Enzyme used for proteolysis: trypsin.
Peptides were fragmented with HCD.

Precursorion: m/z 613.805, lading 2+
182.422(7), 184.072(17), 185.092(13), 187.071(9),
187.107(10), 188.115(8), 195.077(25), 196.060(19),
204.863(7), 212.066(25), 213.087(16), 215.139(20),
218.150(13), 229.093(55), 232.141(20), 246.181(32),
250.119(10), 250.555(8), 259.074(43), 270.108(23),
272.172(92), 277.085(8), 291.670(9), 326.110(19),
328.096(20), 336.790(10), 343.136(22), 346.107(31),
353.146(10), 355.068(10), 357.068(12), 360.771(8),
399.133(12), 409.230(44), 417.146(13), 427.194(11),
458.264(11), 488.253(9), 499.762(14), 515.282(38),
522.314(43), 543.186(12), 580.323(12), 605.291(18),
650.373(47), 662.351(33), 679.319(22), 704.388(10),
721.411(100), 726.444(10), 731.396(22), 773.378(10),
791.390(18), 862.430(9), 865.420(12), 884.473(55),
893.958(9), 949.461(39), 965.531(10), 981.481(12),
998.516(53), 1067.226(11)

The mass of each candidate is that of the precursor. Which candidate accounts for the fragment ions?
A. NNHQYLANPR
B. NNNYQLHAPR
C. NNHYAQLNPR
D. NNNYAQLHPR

The peptide is NNNYAQLHPR (D).

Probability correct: 99%
Peak annotations: y2 = 272.172 | y3 = 409.230 | y4 = 522.314 | y5 = 650.373 | y6 = 721.411 | y7 = 884.473 | y8 = 998.516 | y8^2 = 499.762 | b2 = 229.093 | b3 = 343.136 | y6-17 = 704.388 | y8-17 = 981.481 | b2-17 = 212.066 | b3-17 = 326.110 | p-17^2 = 605.291